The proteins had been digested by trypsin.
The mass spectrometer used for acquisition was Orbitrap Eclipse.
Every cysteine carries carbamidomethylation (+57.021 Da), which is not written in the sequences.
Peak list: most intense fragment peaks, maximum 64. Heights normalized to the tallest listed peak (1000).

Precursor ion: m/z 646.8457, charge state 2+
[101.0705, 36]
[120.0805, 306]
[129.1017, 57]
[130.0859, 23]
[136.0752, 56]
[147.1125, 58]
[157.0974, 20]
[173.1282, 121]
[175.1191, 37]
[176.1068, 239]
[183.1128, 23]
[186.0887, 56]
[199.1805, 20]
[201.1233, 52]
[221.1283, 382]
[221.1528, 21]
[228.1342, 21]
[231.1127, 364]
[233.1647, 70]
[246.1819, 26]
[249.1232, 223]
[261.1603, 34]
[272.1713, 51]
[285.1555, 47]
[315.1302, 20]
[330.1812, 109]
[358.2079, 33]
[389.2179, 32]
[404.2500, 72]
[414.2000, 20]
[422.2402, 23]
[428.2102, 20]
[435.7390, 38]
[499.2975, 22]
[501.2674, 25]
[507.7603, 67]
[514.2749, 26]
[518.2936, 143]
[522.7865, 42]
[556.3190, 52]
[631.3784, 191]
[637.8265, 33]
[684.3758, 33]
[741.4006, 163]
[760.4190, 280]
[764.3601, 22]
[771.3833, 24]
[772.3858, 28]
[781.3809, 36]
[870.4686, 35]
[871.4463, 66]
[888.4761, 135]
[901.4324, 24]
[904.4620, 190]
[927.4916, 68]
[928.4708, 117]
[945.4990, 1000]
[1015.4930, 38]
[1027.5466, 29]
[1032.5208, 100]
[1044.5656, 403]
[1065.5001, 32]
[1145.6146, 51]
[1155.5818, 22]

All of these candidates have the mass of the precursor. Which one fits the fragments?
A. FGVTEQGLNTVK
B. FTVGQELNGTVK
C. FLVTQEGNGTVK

B, which is FTVGQELNGTVK.

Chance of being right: 99%
Explained peaks: 101.07 = imm Q, 120.08 = imm F, 129.10 = y1-H2O, 130.09 = y1-NH3, 147.11 = y1, 157.10 = int VG, 173.13 = int TV-CO, 183.11 = int TV-H2O, 186.09 = int GQ, 201.12 = int TV, 221.13 = a2, 228.13 = int LN, 231.11 = b2-H2O, 246.18 = y2, 249.12 = b2, 285.16 = int VGQ, 315.13 = int GQE, 330.18 = b3-H2O, 404.25 = y4, 414.20 = int VGQE, 428.21 = int GQEL, 435.74 = y8-H2O^2, 501.27 = y5-NH3, 514.27 = y10-NH3^2, 518.29 = y5, 522.79 = y10^2, 631.38 = y6, 760.42 = y7, 870.47 = y8-H2O, 888.48 = y8, 927.49 = y9-H2O, 945.50 = y9, 1027.55 = y10-NH3, 1044.57 = y10, 1145.61 = y11